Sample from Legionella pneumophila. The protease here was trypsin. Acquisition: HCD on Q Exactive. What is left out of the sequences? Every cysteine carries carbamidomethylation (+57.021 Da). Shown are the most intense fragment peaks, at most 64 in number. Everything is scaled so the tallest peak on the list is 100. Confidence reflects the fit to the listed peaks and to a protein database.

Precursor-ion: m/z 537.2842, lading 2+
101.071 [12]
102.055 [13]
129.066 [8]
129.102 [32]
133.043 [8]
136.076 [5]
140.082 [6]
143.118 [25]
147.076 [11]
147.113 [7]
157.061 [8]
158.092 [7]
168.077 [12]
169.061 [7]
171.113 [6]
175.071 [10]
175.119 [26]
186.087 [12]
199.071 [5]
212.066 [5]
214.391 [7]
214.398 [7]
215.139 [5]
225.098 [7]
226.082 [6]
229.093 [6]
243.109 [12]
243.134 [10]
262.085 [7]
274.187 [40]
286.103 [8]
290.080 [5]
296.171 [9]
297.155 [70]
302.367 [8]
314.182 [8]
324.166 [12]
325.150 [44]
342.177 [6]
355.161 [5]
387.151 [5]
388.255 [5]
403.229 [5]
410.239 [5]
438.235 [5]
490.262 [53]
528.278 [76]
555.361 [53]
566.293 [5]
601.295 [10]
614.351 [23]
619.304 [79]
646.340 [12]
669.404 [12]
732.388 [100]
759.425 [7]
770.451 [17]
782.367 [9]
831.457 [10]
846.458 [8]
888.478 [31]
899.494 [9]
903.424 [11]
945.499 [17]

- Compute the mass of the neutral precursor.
  That works out to 1072.554 Da: (m/z − 1.00728) × 2.

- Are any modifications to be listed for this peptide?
  Modifications to report: none.

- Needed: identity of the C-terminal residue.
  The residue is arginine (R).

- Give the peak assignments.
  - 175.119: y1
- 555.361: y5
- 669.404: y6
- 770.451: y7
- 899.494: y8
- 175.071: b2
- 158.092: y1-NH3
- 157.061: b2-H2O
- 286.103: b3-H2O
- 387.151: b4-H2O
- 147.076: a2
- 528.278: p-H2O^2
- 102.055: imm E

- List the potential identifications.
  SSETNPGLLR
Probability correct: 99%